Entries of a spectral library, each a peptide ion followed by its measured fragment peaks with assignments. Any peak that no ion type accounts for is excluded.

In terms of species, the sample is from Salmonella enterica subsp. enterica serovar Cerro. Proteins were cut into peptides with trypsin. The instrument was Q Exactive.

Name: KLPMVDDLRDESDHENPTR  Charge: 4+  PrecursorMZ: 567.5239
<peaks>
175.119 | 376 y1+
201.106 | 952 int PM-CO
224.176 | 260 b2-H2O+
229.100 | 783 int PM
242.186 | 201 b2+
328.169 | 150 int PMV
373.219 | 482 y3+
377.186 | 159 y6++
487.262 | 676 y4+
490.230 | 515 y12+++
507.229 | 174 y17++++
558.223 | 299 int PMVDD
599.940 | 143 y15+++
616.299 | 503 y5+
643.613 | 239 y16+++
643.952 | 405 y16+++ M+1
675.969 | 637 y17+++
734.842 | 738 y12++
753.363 | 707 y6+
792.362 | 254 y13++
849.868 | 524 y14++
899.405 | 993 y15++
956.418 | 178 y16-NH3++
964.926 | 625 y16++
965.422 | 1000 y16++ M+1
</peaks>
Confidence: very strong, 99%

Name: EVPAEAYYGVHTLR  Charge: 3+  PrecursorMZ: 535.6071
<peaks>
136.076 | 637 Imm-Y
141.102 | 540 int PA-CO
169.097 | 573 int PA
173.092 | 193 int AE-CO
175.119 | 241 y1+
201.087 | 389 int AE
201.123 | 1000 a2+
229.118 | 137 b2+
263.658 | 198 y4++
272.124 | 289 int AEA
298.140 | 366 int PAE
369.176 | 189 int PAEA
389.251 | 270 y3+
459.569 | 219 y12+++
504.766 | 115 y8++
505.267 | 122 y8++ M+1
526.310 | 472 y4+
532.238 | 108 int PAEAY
540.282 | 107 y9++
595.802 | 113 y10-H2O++
625.374 | 117 y5+
682.399 | 772 y6+
845.461 | 636 y7+
1008.526 | 309 y8+
1079.567 | 217 y9+
</peaks>
Confidence: very strong, 99%